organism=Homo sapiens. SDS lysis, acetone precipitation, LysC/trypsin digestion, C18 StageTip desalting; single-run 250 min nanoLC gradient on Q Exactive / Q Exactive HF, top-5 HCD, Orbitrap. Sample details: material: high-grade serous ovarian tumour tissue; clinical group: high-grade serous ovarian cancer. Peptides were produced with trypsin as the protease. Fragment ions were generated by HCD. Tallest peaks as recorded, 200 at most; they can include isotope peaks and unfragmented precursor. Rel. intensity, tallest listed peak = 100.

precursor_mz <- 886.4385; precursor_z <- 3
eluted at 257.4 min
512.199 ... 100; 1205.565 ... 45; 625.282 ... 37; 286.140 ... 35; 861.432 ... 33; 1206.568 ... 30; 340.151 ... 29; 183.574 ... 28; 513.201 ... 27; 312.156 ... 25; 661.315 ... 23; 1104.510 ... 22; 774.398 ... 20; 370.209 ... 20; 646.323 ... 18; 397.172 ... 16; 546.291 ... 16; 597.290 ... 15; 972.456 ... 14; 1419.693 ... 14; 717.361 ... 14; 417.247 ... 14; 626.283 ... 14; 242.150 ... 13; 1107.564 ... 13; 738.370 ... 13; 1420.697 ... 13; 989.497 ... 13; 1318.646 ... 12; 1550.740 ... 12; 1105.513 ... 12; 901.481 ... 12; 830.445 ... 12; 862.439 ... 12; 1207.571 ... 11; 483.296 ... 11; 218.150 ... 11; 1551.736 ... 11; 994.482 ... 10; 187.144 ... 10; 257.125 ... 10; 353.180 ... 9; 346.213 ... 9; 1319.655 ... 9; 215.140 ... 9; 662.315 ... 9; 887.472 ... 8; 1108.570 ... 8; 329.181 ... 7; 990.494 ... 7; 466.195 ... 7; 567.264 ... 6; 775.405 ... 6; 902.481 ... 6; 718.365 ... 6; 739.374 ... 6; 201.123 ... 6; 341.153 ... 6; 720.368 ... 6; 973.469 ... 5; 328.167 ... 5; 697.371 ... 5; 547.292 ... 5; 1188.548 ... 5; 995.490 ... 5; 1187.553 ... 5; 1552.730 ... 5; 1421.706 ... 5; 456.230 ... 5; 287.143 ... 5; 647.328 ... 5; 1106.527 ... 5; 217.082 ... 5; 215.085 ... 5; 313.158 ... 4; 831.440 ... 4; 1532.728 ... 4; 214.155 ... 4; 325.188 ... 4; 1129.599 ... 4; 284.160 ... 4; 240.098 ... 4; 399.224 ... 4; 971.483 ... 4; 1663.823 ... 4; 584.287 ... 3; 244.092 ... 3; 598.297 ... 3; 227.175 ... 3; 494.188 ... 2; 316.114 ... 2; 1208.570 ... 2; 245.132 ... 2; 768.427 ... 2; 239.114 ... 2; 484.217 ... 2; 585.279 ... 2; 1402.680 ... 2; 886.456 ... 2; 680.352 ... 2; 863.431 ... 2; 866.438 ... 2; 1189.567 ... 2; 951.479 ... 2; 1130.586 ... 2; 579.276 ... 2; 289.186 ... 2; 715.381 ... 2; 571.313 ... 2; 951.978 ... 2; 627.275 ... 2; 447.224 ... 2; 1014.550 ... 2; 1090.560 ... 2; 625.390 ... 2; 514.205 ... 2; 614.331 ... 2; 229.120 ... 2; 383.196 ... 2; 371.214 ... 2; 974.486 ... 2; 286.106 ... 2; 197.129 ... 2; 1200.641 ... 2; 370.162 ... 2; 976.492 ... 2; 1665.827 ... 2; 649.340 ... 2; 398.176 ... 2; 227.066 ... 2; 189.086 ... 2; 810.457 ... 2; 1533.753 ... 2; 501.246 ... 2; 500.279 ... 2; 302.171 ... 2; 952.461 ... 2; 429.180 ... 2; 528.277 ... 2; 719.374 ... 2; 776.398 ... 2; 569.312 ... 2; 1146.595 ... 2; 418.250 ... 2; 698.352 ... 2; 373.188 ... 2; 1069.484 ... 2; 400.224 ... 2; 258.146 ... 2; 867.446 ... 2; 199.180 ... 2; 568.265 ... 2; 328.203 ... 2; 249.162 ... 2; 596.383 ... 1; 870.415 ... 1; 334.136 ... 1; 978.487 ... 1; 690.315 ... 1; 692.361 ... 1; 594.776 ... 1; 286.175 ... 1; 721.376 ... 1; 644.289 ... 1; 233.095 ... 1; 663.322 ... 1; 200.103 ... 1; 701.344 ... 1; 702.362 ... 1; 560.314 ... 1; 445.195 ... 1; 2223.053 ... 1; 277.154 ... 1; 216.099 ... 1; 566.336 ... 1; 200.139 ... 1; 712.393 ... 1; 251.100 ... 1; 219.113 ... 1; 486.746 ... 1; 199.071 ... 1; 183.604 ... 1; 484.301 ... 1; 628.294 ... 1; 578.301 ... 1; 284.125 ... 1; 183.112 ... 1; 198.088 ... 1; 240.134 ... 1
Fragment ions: [(218.150, "y2 +AK"), (346.213, "y3 +Q"), (417.247, "y4 +A"), (546.291, "y5 +E"), (661.315, "y6 +D"), (774.398, "y7 +L"), (861.432, "y8 +S"), (989.497, "y9 +Q"), (1104.510, "y10 +D"), (1205.565, "y11 +T"), (1318.646, "y12 +I"), (1419.693, "y13 +T"), (1550.740, "y14 +M"), (1663.823, "y15 +I"), (227.066, "b2 +(-17.03)-QD"), (340.151, "b3 +I"), (397.172, "b4 +G"), (512.199, "b5 +D"), (625.282, "b6 +I"), (738.370, "b7 +L"), (994.482, "b9 +QQ"), (1107.564, "b10 +I"), (200.139, "y2-H2O"), (201.123, "y2-NH3"), (329.181, "y3-NH3"), (528.277, "y5-H2O"), (644.289, "y6-NH3"), (971.483, "y9-H2O"), (972.456, "y9-NH3"), (1187.553, "y11-H2O"), (1188.548, "y11-NH3"), (594.776, "y11-NH3^2+"), (1402.680, "y13-NH3"), (701.344, "y13-H2O^2+"), (1532.728, "y14-H2O"), (951.479, "y17-H2O^2+"), (494.188, "b5-H2O"), (2223.053, "b20-H2O"), (199.071, "a2"), (312.156, "a3"), (597.290, "a6"), (187.144, "int TI-CO"), (189.086, "int TD-CO"), (197.129, "int TI-H2O"), (198.088, "int QS-H2O"), (199.180, "int IL-CO"), (200.103, "int AQ"), (214.155, "int LQ-CO"), (215.085, "int MT-H2O"), (215.140, "int TI"), (216.099, "int QS"), (217.082, "int TD"), (227.175, "int IL"), (229.120, "int DI"), (233.095, "int MT"), (242.150, "int LQ"), (244.092, "int DQ"), (245.132, "int IM"), (257.125, "int QQ"), (286.140, "int DIG"), (316.114, "int DEA"), (370.209, "int LQQ"), (373.188, "int QIM"), (399.224, "int IGDI"), (445.195, "int SLDE"), (447.224, "int MTIT"), (483.296, "int ILQQ"), (501.246, "int QQIM"), (287.143, "int DIG M+1"), (313.158, "a3 M+1"), (341.153, "b3 M+1"), (371.214, "int LQQ M+1"), (398.176, "b4 M+1"), (400.224, "int IGDI M+1"), (418.250, "y4 M+1"), (484.301, "int ILQQ M+1"), (513.201, "b5 M+1"), (514.205, "b5 M+2"), (547.292, "y5 M+1"), (598.297, "a6 M+1"), (626.283, "b6 M+1"), (662.315, "y6 M+1"), (663.322, "y6 M+2"), (739.374, "b7 M+1"), (775.405, "y7 M+1"), (862.439, "y8 M+1"), (951.978, "y17-H2O^2+ M+1"), (990.494, "y9 M+1"), (995.490, "b9 M+1"), (1105.513, "y10 M+1"), (1108.570, "b10 M+1"), (1206.568, "y11 M+1"), (1207.571, "y11 M+2"), (1208.570, "y11 M+3"), (1319.655, "y12 M+1"), (1420.697, "y13 M+1"), (1421.706, "y13 M+2"), (1551.736, "y14 M+1"), (1552.730, "y14 M+2")]
Sequence: (-17.03)-QDIGDILQQIMTITDQSLDEAQAK
ID confidence: 0.99
Modifications: cyclisation to pyroglutamate on the N-terminus
Calculated mass: 2656.2902 Da
Cleavages seen: 20 of 23
Protein's organism: Homo sapiens
Order not shown by the fragments: Q1-D2, A23-K24